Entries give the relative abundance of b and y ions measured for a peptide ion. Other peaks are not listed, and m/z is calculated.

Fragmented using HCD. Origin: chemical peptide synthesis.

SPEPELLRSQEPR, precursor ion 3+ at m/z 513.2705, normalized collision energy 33
<peaks>
175.119,7 "y1"
185.092,16 "b2"
272.172,20 "y2"
314.135,8 "b3"
386.707,3 "y6 2+"
443.249,3 "y7 2+"
499.791,6 "y8 2+"
505.269,2 "b9 2+"
529.273,2 "y4"
564.312,6 "y9 2+"
612.838,100 "y10 2+"
616.305,1 "y5"
633.820,1 "b11 2+"
677.360,29 "y11 2+"
682.346,1 "b12 2+"
725.886,5 "y12 2+"
766.398,1 "b7"
</peaks>

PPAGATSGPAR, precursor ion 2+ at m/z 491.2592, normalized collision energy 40
<peaks>
175.119,100 "y1"
195.113,13 "b2"
266.150,6 "b3"
323.171,6 "b4"
400.230,4 "y4"
442.733,16 "y10 2+"
582.288,5 "b7"
588.310,12 "y6"
659.347,7 "y7"
716.369,35 "y8"
736.362,6 "b9"
787.406,38 "y9"
884.458,31 "y10"
</peaks>

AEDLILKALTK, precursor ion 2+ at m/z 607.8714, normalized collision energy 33
<peaks>
147.113,24 "y1"
201.087,43 "b2"
248.160,24 "y2"
316.114,100 "b3"
337.234,1 "y6 2+"
361.245,8 "y3"
393.776,5 "y7 2+"
429.198,45 "b4"
432.282,24 "y4"
450.318,17 "y8 2+"
507.832,39 "y9 2+"
542.282,18 "b5"
560.377,36 "y5"
572.353,19 "y10 2+"
655.366,4 "b6"
673.461,83 "y6"
783.461,2 "b7"
786.545,58 "y7"
854.498,9 "b8"
899.629,16 "y8"
967.582,8 "b9"
1014.656,38 "y9"
1068.630,3 "b10"
1143.698,1 "y10"
</peaks>

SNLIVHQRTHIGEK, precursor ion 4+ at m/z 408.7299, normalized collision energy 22
<peaks>
147.113,12 "y1"
202.082,24 "b2"
315.166,5 "b3"
369.200,14 "y9 3+"
402.223,67 "y10 3+"
439.918,41 "y11 3+"
477.612,100 "y12 3+"
484.767,3 "y8 2+"
515.627,13 "y13 3+"
553.297,17 "y9 2+"
602.831,31 "y10 2+"
659.373,17 "y11 2+"
</peaks>

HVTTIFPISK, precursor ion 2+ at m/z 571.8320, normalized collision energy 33
<peaks>
147.113,24 "y1"
234.145,62 "y2"
237.135,92 "b2"
338.182,6 "b3"
347.229,6 "y3"
350.195,5 "b6 2+"
398.721,5 "b7 2+"
439.230,9 "b4"
444.282,100 "y4"
552.314,32 "b5"
591.350,25 "y5"
699.382,64 "b6"
704.434,7 "y6"
796.435,3 "b7"
805.482,9 "y7"
906.529,76 "y8"
909.519,4 "b8"
996.551,3 "b9"
1005.598,21 "y9"
</peaks>

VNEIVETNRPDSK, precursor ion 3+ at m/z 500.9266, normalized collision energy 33
<peaks>
147.113,16 "y1"
214.119,55 "b2"
234.145,100 "y2"
343.161,28 "b3"
349.172,1 "y3"
358.688,1 "y6 2+"
409.212,15 "y7 2+"
446.225,11 "y4"
456.245,7 "b4"
473.733,27 "y8 2+"
523.267,94 "y9 2+"
579.809,34 "y10 2+"
602.326,5 "y5"
644.331,29 "y11 2+"
701.352,28 "y12 2+"
716.369,11 "y6"
817.416,36 "y7"
946.459,43 "y8"
1045.527,36 "y9"
1158.611,6 "y10"
</peaks>

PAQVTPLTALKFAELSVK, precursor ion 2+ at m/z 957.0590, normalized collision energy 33
<peaks>
147.113,7 "y1"
169.097,9 "b2"
246.181,1 "y2"
297.156,100 "b3"
333.213,6 "y3"
396.224,34 "b4"
446.297,5 "y4"
497.272,22 "b5"
575.340,2 "y5"
594.325,1 "b6"
646.377,5 "y6"
707.409,1 "b7"
708.927,10 "y13 2+"
759.451,8 "y14 2+"
793.445,12 "y7"
808.985,2 "y15 2+"
873.014,5 "y16 2+"
879.493,3 "b9"
908.533,4 "y17 2+"
921.540,9 "y8"
992.578,1 "b10"
1034.625,6 "y9"
1105.662,8 "y10"
1206.709,7 "y11"
1319.793,2 "y12"
1338.778,1 "b13"
1416.846,59 "y13"
1517.894,20 "y14"
1616.962,6 "y15"
</peaks>